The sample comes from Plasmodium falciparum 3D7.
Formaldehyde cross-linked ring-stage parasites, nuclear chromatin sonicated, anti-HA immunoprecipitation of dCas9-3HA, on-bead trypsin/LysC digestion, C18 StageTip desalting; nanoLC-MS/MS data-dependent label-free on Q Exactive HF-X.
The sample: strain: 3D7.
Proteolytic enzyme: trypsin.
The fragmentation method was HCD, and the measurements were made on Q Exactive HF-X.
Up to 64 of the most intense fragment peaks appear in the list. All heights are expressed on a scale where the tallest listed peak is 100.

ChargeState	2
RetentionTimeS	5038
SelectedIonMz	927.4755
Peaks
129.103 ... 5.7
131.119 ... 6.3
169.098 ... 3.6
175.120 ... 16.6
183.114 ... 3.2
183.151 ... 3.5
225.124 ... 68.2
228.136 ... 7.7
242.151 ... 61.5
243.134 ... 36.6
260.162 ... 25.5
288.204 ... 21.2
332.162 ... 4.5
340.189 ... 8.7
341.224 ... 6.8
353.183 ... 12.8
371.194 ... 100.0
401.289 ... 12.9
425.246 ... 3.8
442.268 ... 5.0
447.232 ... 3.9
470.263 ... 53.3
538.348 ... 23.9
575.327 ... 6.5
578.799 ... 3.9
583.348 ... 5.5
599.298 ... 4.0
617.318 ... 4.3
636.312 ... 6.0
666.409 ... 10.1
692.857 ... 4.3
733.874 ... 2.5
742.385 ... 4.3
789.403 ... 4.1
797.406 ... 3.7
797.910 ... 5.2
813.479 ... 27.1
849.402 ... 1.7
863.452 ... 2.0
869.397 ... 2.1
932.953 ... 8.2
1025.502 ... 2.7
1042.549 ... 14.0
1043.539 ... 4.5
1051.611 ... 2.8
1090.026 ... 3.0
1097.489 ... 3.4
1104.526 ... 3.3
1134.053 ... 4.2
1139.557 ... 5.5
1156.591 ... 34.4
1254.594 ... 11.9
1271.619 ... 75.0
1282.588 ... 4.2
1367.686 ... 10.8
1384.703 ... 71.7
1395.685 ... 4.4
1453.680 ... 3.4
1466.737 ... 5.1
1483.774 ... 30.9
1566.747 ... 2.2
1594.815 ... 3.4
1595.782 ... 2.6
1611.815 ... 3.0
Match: [Acetyl]-SLQVIDNNDFQHILR
Posterior probability: 0.99
Other contenders: none
Modifications: acetylation on the N-terminus
Formula: C81H128N24O26
Mass error: -3.6 ppm
Intensity explained: 84%
Bond coverage: 12 of 14
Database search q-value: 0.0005
Source protein: 40S ribosomal protein S18, putative (PF3D7_1126200, Q8IIA2)
Protein positions: 2-16
Species: Plasmodium falciparum
Assigned peaks: 371.194 is b3; 1271.619 is y10; 1384.703 is y11; 225.124 is b2-H2O; 242.151 is internal LQ; 470.263 is b4; 243.134 is b2; 1156.591 is y9; 1483.774 is y12; 813.479 is y6; 538.348 is y4; 288.204 is y2; 175.120 is y1; 1042.549 is y8; 401.289 is y3; 353.183 is b3-H2O; 1254.594 is y10-NH3; 1367.686 is y11-NH3; 666.409 is y5; 228.136 is internal QV; 636.312 is y10(2+); 1139.557 is y9-NH3; 583.348 is b5; 797.910 is y13-NH3(2+); 1466.737 is y12-NH3; 442.268 is a4; 692.857 is y11(2+); 742.385 is y12(2+); 578.799 is y9(2+); 797.406 is y13-H2O(2+); 1594.815 is y13-NH3; 1453.680 is b12; 733.874 is y12-NH3(2+)